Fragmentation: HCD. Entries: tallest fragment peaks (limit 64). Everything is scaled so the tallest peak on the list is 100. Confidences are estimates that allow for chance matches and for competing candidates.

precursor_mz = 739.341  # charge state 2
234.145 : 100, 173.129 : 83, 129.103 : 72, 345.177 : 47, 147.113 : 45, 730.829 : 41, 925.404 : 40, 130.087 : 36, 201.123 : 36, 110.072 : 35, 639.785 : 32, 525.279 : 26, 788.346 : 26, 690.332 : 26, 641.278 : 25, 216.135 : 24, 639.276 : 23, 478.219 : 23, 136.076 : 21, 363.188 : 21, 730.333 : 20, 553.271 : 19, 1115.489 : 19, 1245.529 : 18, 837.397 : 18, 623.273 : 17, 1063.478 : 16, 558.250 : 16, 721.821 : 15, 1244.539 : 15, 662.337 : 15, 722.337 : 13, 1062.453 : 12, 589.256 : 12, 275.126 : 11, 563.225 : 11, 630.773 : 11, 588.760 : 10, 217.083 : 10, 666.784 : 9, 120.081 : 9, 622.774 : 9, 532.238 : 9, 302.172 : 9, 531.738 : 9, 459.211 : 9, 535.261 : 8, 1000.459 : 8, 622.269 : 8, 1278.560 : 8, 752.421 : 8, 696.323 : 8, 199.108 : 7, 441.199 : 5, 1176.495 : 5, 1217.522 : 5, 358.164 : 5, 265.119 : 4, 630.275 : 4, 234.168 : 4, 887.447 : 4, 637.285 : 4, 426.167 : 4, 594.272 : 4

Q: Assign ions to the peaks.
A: y2 at 234.145, a2 at 173.129, y1-H2O at 129.103, y3-H2O at 345.177, y1 at 147.113, parent-NH3++ at 730.829, y7 at 925.404, y1-NH3 at 130.087, b2 at 201.123, Imm-H at 110.072, a5 at 525.279, y6 at 788.346, b6 at 690.332, y5 at 641.278, y2-H2O at 216.135, y10++ at 639.276, y4 at 478.219, Imm-Y at 136.076, y3 at 363.188, parent-H2O++ at 730.333, b5 at 553.271, b9 at 1115.489, b7 at 837.397, y5-H2O at 623.273, b9++ at 558.250, b10 at 1244.539, a6 at 662.337, y8 at 1062.453, y9++ iso1 at 589.256, internal HH at 275.126, internal HFYD at 563.225, y10-NH3++ at 630.773, y9++ at 588.760, internal ES at 217.083, Imm-F at 120.081, b10++ at 622.774, y8++ iso1 at 532.238, b3 at 302.172, y8++ at 531.738, b5-H2O at 535.261, b8 at 1000.459, y9 at 1176.495, y10-H2O++ at 630.275, internal FYD at 426.167

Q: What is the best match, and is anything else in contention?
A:
1) SLTNHHFYDESK (secure)

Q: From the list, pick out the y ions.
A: y1, y2, y3, y4, y5, y6, y7, y8, y9 and y10.

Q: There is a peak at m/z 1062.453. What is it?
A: m/z 1062.453 is labelled y8, which refers to the last 8 residues (HHFYDESK), charge 1+.

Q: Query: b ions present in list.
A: b2, b3, b5, b6, b7, b8, b9 and b10.